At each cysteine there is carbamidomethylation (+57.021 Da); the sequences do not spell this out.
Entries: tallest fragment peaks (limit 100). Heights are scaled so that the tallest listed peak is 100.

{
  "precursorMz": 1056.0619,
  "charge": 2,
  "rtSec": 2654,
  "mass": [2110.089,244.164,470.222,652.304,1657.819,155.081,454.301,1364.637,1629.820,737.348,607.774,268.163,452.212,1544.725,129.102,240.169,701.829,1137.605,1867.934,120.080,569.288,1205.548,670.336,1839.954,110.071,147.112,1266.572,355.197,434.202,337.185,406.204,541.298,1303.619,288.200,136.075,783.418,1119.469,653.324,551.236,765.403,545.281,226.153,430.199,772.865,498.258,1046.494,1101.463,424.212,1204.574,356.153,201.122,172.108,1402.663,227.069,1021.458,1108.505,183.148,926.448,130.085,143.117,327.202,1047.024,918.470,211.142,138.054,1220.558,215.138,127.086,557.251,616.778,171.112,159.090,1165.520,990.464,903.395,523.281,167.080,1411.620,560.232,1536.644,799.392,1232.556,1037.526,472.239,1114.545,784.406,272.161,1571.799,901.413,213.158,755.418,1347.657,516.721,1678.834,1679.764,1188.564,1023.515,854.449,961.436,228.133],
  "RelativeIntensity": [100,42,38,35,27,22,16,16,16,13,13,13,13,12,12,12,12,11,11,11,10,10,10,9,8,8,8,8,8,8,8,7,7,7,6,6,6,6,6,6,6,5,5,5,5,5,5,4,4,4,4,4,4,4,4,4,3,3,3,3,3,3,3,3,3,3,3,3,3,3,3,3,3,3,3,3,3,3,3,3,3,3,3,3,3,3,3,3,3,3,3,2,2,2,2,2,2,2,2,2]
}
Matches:
- RGTDECAIESIAVAAIPIPK - very high, 99%
Theoretical neutral mass: 2110.1092 Da
Mass error: +0.0 ppm
Share of listed intensity explained: 34%
Bonds covered: 11 of 19
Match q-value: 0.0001
Protein: Dipeptidyl peptidase 1 (Ctsc, P97821)
Interpreted peaks:
* 129.102 = y1-H2O+
* 130.085 = y1-NH3+
* 147.112 = y1+
* 226.153 = y2-H2O+
* 244.164 = y2+
* 272.161 = int(SIA)
* 430.199 = b4+
* 454.301 = y4+
* 551.236 = b10-H2O++
* 560.232 = b10++
* 607.774 = b11-H2O++
* 616.778 = b11++
* 652.304 = b12++
* 701.829 = b13++
* 737.348 = b14++
* 772.865 = b15++
* 903.395 = b8+
* 1101.463 = b10-H2O+
* 1119.469 = b10+
* 1232.556 = b11+
* 1402.663 = b13+
* 1544.725 = b15+
* 1657.819 = b16+
* 1839.954 = a18+
* 1867.934 = b18+
Likely co-fragmented peptide: GLNTFLHTSFANAVGVCGNPSGLCSDNISR/3 at m/z 1055.83, with b2+ 171.112, y10+ 1108.505, y11+ 1205.548, y14+ 1536.644, b16+ 1629.820

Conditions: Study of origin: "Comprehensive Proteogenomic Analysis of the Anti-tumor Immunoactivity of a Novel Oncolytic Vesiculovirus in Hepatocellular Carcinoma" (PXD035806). The sample derives from Mus musculus. Sample conditions: extract: FFPE tissue, SDS lysis, FASP trypsin digestion. Proteins were subjected to digestion with trypsin. Mass spectrometer used: Orbitrap Exploris 480.